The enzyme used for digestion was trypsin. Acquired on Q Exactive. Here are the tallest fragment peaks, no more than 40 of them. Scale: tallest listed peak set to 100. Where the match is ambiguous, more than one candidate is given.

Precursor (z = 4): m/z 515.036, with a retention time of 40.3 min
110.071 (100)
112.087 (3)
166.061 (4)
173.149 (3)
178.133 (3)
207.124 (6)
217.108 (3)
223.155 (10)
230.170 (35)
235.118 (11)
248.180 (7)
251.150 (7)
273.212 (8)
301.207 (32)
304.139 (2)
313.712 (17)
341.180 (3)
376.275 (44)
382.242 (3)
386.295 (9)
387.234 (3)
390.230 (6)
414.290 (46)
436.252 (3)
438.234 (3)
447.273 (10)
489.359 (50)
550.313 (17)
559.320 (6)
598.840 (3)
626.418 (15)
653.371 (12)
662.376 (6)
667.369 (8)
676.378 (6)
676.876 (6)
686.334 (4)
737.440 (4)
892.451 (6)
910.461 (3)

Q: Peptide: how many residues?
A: 13 residues.

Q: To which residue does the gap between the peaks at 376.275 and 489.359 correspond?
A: Observed difference: 113.084. Matching residue: leucine or isoleucine (L/I). Residue mass: 113.084.

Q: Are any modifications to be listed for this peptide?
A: Yes. Reportable: a TMT 6/10/11-plex tag on the N-terminus, phosphorylation on S8 and a TMT 6/10/11-plex tag on K13.

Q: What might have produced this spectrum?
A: (tmt)-AIPPERHS(ph)PHHLK(tmt) (99%)

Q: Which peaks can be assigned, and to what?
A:
imm. H: 110.071
imm. R-NH3: 112.087
internal PH-CO: 207.124
internal HL-CO: 223.155
tag ion: 230.170
internal PH: 235.118
internal HL: 251.150
a1: 273.212
b1: 301.207
y3++: 313.712
y1: 376.275
y4++: 382.242
a2: 386.295
b2: 414.290
b6++: 447.273
y2: 489.359
b8-H3PO4++: 550.313
b9-H3PO4++: 598.840
y3: 626.418
b10-H3PO4++: 667.369
y9-H3PO4++: 676.378
y9-H3PO4++ isotope: 676.876
b5: 737.440